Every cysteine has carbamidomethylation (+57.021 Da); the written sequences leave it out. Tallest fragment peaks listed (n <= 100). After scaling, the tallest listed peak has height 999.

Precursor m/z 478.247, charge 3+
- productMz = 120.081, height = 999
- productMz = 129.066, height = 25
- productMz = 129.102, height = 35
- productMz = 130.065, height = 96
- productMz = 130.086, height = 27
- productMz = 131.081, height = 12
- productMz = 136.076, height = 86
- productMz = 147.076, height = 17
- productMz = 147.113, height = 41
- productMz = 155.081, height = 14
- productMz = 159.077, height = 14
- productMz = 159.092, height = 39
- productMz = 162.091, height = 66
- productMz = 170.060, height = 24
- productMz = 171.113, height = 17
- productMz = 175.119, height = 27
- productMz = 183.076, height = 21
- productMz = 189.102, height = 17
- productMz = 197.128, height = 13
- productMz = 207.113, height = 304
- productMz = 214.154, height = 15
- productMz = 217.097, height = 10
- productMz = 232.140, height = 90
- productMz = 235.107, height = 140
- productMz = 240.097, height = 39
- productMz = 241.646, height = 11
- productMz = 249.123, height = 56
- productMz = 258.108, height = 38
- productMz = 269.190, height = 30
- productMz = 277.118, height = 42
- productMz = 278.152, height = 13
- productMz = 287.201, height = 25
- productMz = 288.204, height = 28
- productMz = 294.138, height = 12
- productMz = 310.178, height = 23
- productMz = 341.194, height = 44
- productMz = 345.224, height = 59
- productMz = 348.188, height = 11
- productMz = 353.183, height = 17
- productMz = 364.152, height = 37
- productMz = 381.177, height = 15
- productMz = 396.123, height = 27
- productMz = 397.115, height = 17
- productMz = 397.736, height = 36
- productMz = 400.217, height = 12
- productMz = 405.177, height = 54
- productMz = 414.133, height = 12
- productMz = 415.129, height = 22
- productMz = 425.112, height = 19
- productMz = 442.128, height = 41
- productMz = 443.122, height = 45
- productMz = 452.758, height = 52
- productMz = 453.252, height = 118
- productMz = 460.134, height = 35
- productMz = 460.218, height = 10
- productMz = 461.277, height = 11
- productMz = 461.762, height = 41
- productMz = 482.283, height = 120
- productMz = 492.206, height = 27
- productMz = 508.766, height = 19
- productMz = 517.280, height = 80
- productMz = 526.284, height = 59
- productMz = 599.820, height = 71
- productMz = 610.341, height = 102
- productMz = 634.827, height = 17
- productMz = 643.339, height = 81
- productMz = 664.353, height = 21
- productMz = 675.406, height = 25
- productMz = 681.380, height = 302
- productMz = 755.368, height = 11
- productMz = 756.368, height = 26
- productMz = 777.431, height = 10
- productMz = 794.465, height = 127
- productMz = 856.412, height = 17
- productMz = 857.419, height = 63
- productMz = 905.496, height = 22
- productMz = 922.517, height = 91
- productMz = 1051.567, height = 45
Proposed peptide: FSFEQIAQHIGR
P(correct): 0.99
PTMs: none; Chemical formula: C65H97N19O18; Intensity explained: 74%; Bond coverage: 11 of 11; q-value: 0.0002; Protein match: Cyanate hydratase (cyn1, Q2UAX9); Protein's organism: Aspergillus oryzae; Precursor neutral mass: 1431.719 Da; Order not fixed by the main ion series: none
Fragment annotation: F immonium = 120.081 | internal IG = 171.113 | y1 = 175.119 | a2 = 207.113 | b2-H2O = 217.097 | y2 = 232.140 | b2 = 235.107 | internal EQ-H2O = 240.097 | y4(2+) = 241.646 | internal FE-CO = 249.123 | internal EQ = 258.108 | internal FE = 277.118 | y6(2+) = 341.194 | y3 = 345.224 | internal SFE = 364.152 | y7(2+) = 397.736 | y10(3+) = 400.217 | internal FEQ = 405.177 | y8-NH3(2+) = 453.252 | y8(2+) = 461.762 | y4 = 482.283 | internal SFEQ = 492.206 | y9-H2O(2+) = 517.280 | y9(2+) = 526.284 | y10(2+) = 599.820 | y5 = 610.341 | y11-NH3(2+) = 634.827 | y11(2+) = 643.339 | y6-NH3 = 664.353 | y6 = 681.380 | y7-NH3 = 777.431 | y7 = 794.465 | y8-NH3 = 905.496 | y8 = 922.517 | y9 = 1051.567

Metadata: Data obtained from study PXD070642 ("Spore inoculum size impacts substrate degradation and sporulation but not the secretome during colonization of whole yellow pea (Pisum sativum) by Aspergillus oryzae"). The study covers Lathyrus oleraceus and Aspergillus oryzae RIB40. Recorded for this sample: material: aqueous extract of colonized pea; time: 7 days; medium: whole yellow pea (solid-state fermentation). The enzyme used for digestion was trypsin. The mass spectrometer used for acquisition was Orbitrap Exploris 480.